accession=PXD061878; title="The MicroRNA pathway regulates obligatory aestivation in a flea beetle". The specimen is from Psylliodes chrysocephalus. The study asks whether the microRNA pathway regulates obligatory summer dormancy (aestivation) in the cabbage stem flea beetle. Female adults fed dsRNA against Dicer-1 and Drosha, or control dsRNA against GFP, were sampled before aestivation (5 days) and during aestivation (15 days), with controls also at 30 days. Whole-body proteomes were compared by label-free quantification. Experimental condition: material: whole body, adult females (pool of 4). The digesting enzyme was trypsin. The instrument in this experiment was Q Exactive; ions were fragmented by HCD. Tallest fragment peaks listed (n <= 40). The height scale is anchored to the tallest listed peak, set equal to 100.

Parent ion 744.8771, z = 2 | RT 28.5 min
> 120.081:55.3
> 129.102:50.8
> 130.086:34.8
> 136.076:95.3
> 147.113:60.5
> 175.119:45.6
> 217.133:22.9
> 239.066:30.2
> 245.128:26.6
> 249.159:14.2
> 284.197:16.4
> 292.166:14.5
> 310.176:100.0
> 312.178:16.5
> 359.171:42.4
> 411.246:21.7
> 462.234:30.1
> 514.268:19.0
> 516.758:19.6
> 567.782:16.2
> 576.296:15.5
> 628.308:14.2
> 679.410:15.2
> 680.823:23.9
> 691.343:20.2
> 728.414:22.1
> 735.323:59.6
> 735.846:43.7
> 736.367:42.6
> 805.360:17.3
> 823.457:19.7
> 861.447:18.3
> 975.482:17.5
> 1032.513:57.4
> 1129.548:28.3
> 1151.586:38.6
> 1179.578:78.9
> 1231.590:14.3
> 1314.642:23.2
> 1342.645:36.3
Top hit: IYREEGLNGFYK (near certain, 99%)
Chemical formula: C69H101N17O20
Mass error: -0.8 ppm
Cleavages seen: 6 of 11
From protein: Phosphate carrier protein, mitochondrial (PSYICH_LOCUS10492, A0A9P0CVK1)
Observed mass: 1487.740 Da
Order not fixed by the main ion series: I1-E5, G6-L7
Assigned peaks: F immonium at 120.081 | y1-H2O at 129.102 | y1-NH3 at 130.086 | Y immonium at 136.076 | y1 at 147.113 | a2 at 249.159 | y2-H2O at 292.166 | y2 at 310.176 | y4 at 514.268 | b9²⁺ at 516.758 | y5 at 628.308 | b5 at 691.343 | p-NH3²⁺ at 736.367 | b7 at 861.447 | b8 at 975.482 | b9 at 1032.513 | a10 at 1151.586 | b10 at 1179.578 | a11 at 1314.642 | b11 at 1342.645